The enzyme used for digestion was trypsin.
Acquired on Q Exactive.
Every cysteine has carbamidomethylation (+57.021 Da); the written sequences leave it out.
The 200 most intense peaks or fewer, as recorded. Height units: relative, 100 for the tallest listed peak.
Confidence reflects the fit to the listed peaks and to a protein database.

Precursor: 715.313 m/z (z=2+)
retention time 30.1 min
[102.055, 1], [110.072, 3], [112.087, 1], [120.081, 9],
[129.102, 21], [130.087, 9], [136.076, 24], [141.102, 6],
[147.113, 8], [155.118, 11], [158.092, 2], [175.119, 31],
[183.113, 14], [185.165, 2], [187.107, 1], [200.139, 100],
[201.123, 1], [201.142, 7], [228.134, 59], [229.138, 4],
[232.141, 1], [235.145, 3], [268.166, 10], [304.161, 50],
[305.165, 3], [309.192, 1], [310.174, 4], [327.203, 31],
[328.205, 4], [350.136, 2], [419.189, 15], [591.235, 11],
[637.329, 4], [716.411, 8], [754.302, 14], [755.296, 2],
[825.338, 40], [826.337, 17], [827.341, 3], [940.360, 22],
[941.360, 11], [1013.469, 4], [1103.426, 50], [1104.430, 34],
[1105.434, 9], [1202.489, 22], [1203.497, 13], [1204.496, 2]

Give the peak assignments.
y1 (175.119), y2 (304.161), y3 (419.189), y5 (591.235), y6 (754.302), y7 (825.338), y8 (940.360), y9 (1103.426), y10 (1202.489), b2 (228.134), b3 (327.203), y1-NH3 (158.092), b3-H2O (309.192), b3-NH3 (310.174), a2 (200.139), int. YDA (350.136), E immonium (102.055), R-NH3 immonium (112.087), Y immonium (136.076), a2 isotope (201.142), b2 isotope (229.138), y2 isotope (305.165), b3 isotope (328.205), y7 isotope (826.337), y7 2nd isotope (827.341), y8 isotope (941.360), y9 isotope (1104.430), y9 2nd isotope (1105.434), y10 isotope (1203.497), y10 2nd isotope (1204.496)

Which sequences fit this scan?
NLVYDAYGDDER, probability 99%

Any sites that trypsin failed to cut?
Count: 0.